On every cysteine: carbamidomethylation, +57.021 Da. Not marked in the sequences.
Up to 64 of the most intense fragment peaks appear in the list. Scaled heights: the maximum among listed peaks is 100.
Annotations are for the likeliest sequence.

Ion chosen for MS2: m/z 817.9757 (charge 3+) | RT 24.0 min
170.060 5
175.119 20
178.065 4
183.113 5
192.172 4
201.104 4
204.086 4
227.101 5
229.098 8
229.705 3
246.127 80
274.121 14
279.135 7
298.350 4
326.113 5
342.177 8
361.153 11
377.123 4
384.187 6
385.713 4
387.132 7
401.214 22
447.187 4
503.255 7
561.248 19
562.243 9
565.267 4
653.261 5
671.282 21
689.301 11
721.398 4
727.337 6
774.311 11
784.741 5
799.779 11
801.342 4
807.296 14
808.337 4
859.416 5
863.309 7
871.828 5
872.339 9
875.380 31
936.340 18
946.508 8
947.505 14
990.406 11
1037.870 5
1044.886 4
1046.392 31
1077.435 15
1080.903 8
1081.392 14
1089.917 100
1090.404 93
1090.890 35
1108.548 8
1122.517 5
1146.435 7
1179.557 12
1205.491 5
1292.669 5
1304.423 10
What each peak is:
ion	m/z
y1+ +R	175.119
y3+ +PE	401.214
y4+ +C	561.248
y5+ +Q	689.301
y6+ +W	875.380
y7+ +D	990.406
y8+ +S	1077.435
y9+ +Q	1205.491
y12++ +PE(na)C	807.296
y13++ +E	871.828
y14++ +E	936.340
y16++ +GY	1046.392
y17++ +S	1089.917
y18++ +L	1146.435
b2+ +CL	274.121
b3+ +S	361.153
y3-NH3+	384.187
y5-H2O+	671.282
y13-NH3++	863.309
y16-NH3++	1037.870
y17-H2O++	1080.903
y17-NH3++	1081.392
a2+	246.127
internal EP	227.101
internal CPE	387.132
Peptide: CLSGYEEPECQSDWQCPER with a sodium ion in place of a proton (+21.982 Da) (unlocalised)
How sure: strong, 90%
Observed mass: 2450.905 Da

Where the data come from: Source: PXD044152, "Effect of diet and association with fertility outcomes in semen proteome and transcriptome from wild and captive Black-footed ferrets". The sample originates from Mustela nigripes. Experimental condition: material: semen (pooled by diet group); method: C18 nanoLC 60 min, Orbitrap Exploris 480, data-dependent acquisition. Proteins were proteolysed with trypsin.